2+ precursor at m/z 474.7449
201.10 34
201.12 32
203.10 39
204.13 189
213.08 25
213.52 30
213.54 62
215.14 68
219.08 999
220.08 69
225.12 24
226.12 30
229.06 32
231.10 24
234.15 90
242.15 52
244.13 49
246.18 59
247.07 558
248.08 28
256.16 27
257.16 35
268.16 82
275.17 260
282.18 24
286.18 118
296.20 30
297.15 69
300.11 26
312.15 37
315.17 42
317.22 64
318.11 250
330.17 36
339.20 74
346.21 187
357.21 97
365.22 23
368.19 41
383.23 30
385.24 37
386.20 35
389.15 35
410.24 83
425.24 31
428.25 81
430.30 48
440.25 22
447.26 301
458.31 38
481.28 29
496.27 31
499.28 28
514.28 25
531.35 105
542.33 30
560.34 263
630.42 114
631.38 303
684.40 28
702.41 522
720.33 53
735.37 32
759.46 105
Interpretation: DMAALTAAGK
Match confidence: secure, 99%
Calculated monoisotopic mass: 947.4746 Da
Error: +0.7 ppm
Matched intensity: 63%
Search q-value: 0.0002
Precursor neutral mass: 947.475 Da
Specificity: one end was not made by the enzyme
What each peak is:
int. LT: 215.14
a2: 219.08
int. TAA-H2O: 226.12
b2-H2O: 229.06
int. TAA: 244.13
b2: 247.07
y3-H2O: 257.16
y3: 275.17
b3: 318.11
y4: 346.21
int. AALT: 357.21
b4: 389.15
y5: 447.26
y6-H2O: 542.33
y6: 560.34
y7: 631.38
y8-H2O: 684.40
y8: 702.41

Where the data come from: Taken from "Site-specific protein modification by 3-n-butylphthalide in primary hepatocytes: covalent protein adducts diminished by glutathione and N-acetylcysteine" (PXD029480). In terms of species, the sample is from Rattus norvegicus. Enzymatic digestion was performed using trypsin. The peptides were measured on Q Exactive HF-X.